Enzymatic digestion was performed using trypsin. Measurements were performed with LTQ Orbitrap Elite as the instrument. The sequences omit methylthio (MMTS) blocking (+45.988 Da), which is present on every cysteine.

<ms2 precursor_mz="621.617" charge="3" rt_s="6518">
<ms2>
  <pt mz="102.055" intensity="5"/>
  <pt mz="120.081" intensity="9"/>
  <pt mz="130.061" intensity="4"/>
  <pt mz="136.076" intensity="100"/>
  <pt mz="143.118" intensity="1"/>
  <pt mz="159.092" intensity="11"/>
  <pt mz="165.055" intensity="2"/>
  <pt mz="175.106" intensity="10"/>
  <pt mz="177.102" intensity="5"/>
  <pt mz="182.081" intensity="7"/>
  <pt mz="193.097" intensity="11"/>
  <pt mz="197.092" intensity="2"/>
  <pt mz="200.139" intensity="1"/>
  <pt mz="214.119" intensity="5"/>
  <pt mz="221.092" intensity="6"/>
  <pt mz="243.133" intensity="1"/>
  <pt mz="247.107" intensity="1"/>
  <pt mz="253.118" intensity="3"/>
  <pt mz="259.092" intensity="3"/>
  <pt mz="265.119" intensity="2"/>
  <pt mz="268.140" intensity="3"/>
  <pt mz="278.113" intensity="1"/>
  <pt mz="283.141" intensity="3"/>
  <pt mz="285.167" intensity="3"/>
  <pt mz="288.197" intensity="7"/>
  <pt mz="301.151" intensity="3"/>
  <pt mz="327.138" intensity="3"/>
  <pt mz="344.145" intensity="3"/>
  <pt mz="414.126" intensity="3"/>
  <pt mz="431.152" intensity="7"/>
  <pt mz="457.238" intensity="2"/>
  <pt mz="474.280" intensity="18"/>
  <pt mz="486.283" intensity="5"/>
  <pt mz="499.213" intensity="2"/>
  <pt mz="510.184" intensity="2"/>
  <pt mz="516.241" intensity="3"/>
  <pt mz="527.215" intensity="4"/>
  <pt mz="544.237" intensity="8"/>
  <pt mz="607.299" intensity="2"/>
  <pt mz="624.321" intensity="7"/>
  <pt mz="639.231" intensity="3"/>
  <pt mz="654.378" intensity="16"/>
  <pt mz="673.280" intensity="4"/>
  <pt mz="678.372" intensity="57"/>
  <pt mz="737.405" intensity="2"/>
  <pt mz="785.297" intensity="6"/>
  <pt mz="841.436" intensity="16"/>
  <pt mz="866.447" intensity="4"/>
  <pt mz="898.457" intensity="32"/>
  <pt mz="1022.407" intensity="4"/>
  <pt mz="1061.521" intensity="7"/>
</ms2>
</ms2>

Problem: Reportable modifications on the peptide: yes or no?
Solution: No, there is none to report.

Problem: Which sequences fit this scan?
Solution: SDNNLEEYGYGFWLR
Conf.: almost certain, 99%
Not ruled out: none

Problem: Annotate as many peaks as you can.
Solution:
* 474.28 = y3
* 678.37 = y5
* 841.44 = y6
* 898.46 = y7
* 1061.52 = y8
* 431.15 = b4
* 544.24 = b5
* 673.28 = b6
* 1022.41 = b9
* 414.13 = b4-NH3
* 527.22 = b5-NH3
* 785.30 = b7-NH3
* 516.24 = a5
* 193.10 = internal-YG-CO
* 221.09 = internal-YG
* 243.13 = internal-LE
* 259.09 = internal-EE
* 278.11 = internal-GYG
* 102.06 = imm(E)
* 120.08 = imm(F)
* 136.08 = imm(Y)
* 159.09 = imm(W)

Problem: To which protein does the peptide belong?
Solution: Uncharacterized protein (POCTA_138.1.T0090058, A0A8S1SCR8, Paramecium octaurelia), residues 3721 to 3735; the same sequence is also encoded elsewhere (other genes: 1).

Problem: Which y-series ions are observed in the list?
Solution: y3, y5, y6, y7 and y8.

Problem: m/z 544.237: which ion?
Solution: The peak at m/z 544.237 is the ion b5, which here means the first 5 residues (SDNNL), charge 1+.